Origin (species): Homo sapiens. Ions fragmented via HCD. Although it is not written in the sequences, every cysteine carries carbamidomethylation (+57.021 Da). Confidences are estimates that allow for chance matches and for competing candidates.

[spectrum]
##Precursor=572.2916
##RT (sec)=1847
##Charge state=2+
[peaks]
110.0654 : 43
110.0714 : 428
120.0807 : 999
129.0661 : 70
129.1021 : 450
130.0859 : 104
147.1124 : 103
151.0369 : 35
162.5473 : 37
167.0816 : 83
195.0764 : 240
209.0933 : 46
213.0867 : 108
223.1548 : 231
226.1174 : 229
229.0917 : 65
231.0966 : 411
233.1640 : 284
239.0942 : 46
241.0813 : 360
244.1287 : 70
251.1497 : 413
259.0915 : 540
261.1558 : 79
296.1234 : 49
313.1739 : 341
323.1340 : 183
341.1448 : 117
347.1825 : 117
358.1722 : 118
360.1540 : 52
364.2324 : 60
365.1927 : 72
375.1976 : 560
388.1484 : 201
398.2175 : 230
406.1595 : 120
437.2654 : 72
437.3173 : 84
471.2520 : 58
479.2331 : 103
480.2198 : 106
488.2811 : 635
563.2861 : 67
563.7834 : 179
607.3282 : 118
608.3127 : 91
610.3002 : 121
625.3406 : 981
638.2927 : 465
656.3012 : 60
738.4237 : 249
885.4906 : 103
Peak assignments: 110.0714 (immonium H) | 120.0807 (immonium F) | 129.1021 (y1-H2O) | 130.0859 (y1-NH3) | 147.1124 (y1) | 223.1548 (internal IH-CO) | 229.0917 (internal NN) | 231.0966 (a2) | 241.0813 (b2-H2O) | 244.1287 (y2-NH3) | 251.1497 (internal IH) | 259.0915 (b2) | 261.1558 (y2) | 313.1739 (y5++) | 358.1722 (y3-NH3) | 364.2324 (internal IHI) | 365.1927 (internal HIN) | 375.1976 (y3) | 388.1484 (b3-H2O) | 398.2175 (internal FIH) | 406.1595 (b3) | 471.2520 (y4-NH3) | 479.2331 (internal HINN) | 488.2811 (y4) | 563.2861 (precursor-H2O++) | 563.7834 (precursor-NH3++) | 608.3127 (y5-NH3) | 625.3406 (y5) | 638.2927 (b5-H2O) | 656.3012 (b5) | 738.4237 (y6) | 885.4906 (y7)
Putative peptide: EEFIHINNK
Confidence in the match: very strong
Lower-ranked matches: n/a
Modified residues: none
Share of listed intensity explained: 80%
Bond coverage: 7 of 8
From protein: Lysine--tRNA ligase (KARS1, Q15046)
Order not fixed by the main ion series: none